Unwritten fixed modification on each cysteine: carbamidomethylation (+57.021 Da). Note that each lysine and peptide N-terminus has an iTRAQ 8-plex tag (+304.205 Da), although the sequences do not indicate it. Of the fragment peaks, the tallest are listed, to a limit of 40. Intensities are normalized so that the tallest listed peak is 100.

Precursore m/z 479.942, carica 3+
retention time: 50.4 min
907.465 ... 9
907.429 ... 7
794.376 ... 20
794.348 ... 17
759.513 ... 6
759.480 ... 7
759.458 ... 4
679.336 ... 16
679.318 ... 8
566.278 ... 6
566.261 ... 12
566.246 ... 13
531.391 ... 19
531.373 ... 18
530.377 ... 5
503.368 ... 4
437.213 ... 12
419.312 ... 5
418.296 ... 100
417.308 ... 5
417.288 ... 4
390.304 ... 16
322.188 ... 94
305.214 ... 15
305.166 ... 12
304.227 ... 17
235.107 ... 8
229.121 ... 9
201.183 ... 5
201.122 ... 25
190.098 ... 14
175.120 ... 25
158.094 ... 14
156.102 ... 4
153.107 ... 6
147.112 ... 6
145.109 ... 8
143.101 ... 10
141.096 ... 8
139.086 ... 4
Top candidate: LILDIEDFR
Assignment confidence: confident, 99%
Modifications: only the fixed ones | Bond coverage: 8 of 8 | Observed mass: 1436.804 Da | Order not fixed by the main ion series: none
Fragment assignments:
907.465 ... 9 "y7"
907.429 ... 7 "unknown"
794.376 ... 20 "y6"
794.348 ... 17 "unknown"
759.513 ... 6 "unknown"
759.480 ... 7 "b4"
759.458 ... 4 "unknown"
679.336 ... 16 "y5"
679.318 ... 8 "unknown"
566.278 ... 6 "unknown"
566.261 ... 12 "y4"
566.246 ... 13 "unknown"
531.391 ... 19 "unknown"
531.373 ... 18 "b2"
530.377 ... 5 "unknown"
503.368 ... 4 "unknown"
437.213 ... 12 "y3"
419.312 ... 5 "unknown"
418.296 ... 100 "b1"
417.308 ... 5 "unknown"
417.288 ... 4 "unknown"
390.304 ... 16 "a1"
322.188 ... 94 "y2"
305.214 ... 15 "tag ion"
305.166 ... 12 "y2-NH3"
304.227 ... 17 "unknown"
235.107 ... 8 "unknown"
229.121 ... 9 "unknown"
201.183 ... 5 "unknown"
201.122 ... 25 "unknown"
190.098 ... 14 "unknown"
175.120 ... 25 "y1"
158.094 ... 14 "y1-NH3"
156.102 ... 4 "unknown"
153.107 ... 6 "unknown"
147.112 ... 6 "unknown"
145.109 ... 8 "unknown"
143.101 ... 10 "unknown"
141.096 ... 8 "unknown"
139.086 ... 4 "unknown"

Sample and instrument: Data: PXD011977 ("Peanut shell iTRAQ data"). The sample was obtained from Arachis hypogaea. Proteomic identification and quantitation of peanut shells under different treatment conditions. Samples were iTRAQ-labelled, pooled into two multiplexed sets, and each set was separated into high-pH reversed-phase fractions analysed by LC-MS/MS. The sample: run type: fraction series; material: shell; extract: high-pH reversed-phase peptide fraction; itraq channels: mixed treatment conditions. Proteins were digested with trypsin. Data were collected on TripleTOF 5600.